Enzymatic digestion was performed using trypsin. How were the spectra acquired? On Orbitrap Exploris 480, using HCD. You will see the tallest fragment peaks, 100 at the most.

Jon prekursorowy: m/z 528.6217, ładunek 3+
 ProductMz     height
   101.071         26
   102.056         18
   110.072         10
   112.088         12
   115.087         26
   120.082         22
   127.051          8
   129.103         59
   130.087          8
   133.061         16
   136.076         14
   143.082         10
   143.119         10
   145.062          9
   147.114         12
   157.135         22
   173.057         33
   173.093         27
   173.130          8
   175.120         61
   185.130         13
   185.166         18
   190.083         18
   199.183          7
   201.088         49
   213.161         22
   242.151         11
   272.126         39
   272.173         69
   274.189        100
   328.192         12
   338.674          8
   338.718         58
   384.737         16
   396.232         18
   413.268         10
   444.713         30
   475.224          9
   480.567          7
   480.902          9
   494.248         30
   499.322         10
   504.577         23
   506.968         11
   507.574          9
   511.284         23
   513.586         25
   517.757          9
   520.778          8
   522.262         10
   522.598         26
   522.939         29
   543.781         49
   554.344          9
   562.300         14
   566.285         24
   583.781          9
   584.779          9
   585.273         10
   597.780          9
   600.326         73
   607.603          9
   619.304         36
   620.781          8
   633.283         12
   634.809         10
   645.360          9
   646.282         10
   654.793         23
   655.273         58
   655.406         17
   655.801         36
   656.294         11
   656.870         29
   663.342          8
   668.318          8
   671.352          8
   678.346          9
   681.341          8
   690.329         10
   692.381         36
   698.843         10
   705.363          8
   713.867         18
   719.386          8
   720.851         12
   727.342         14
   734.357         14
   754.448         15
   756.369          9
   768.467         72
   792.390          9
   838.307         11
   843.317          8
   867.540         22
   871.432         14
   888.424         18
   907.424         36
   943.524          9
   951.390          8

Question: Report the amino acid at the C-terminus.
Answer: It is arginine (R).

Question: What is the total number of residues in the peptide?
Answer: A total of 14 residues.

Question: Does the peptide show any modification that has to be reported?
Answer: None to report.

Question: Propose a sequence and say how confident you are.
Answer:
- AEAIIVVPDEESRR (confident)

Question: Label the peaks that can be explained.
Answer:
| m/z | ion |
|---|---|
| 175.12 | y1 |
| 338.67 | y5++ |
| 888.42 | y7 |
| 444.71 | y7++ |
| 494.25 | y8++ |
| 543.78 | y9++ |
| 600.33 | y10++ |
| 656.87 | y11++ |
| 692.38 | y12++ |
| 201.09 | b2 |
| 272.13 | b3 |
| 705.36 | b13++ |
| 173.09 | a2 |
| 522.94 | parent-NH3+++ |
| 102.06 | E immonium |
| 112.09 | R-NH3 immonium |

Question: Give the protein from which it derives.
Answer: Valine--tRNA ligase (valS, A0A8S0XA20), residues 785 to 798.

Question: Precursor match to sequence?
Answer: m/z calculated: 528.6178. Resulting error: +7.4 ppm.

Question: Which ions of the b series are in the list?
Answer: b2, b3 and b13.

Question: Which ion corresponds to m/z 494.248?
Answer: m/z 494.248 = y8++; the last 8 residues (VPDEESRR), charge 2+.